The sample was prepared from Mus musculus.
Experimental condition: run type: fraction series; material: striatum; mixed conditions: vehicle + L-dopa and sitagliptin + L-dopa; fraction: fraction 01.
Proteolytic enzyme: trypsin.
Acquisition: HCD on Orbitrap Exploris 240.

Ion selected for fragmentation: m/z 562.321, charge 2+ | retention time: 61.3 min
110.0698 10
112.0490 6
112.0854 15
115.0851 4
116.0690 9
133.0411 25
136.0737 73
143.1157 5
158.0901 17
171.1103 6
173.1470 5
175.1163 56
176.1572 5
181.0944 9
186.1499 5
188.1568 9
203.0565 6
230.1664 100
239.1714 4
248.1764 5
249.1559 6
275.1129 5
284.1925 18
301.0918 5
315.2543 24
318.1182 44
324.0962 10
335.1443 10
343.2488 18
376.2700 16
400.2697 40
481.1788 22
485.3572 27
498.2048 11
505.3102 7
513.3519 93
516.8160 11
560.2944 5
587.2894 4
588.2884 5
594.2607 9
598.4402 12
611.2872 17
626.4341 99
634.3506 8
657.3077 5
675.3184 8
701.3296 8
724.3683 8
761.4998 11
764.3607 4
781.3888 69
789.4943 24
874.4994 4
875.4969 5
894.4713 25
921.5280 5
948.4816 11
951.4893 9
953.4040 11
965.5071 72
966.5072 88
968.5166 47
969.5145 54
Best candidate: (+229.16)-IGILYC(+57.02)R [99%]
Formula: C48[13C]4H87N12[15N]O12S; Bond coverage: 6 of 6; Protein: Signal-induced proliferation-associated 1-like protein 2 (Sipa1l2, Q80TE4); Position in protein: 610-616
Ions assigned:
* 112.0854 = Imm-R-NH3
* 133.0411 = Imm-C(cam)
* 136.0737 = Imm-Y
* 143.1157 = int. GI-CO
* 158.0901 = y1-NH3
* 171.1103 = int. GI
* 175.1163 = y1
* 230.1664 = cleaved tag
* 284.1925 = int. GIL
* 315.2543 = a1
* 318.1182 = y2-NH3
* 324.0962 = int. YC(+57.02)
* 335.1443 = y2
* 343.2488 = b1
* 400.2697 = b2
* 481.1788 = y3-NH3
* 485.3572 = a3
* 498.2048 = y3
* 513.3519 = b3
* 594.2607 = y4-NH3
* 598.4402 = a4
* 611.2872 = y4
* 626.4341 = b4
* 724.3683 = y5
* 761.4998 = a5
* 764.3607 = y6-NH3
* 781.3888 = y6
* 789.4943 = b5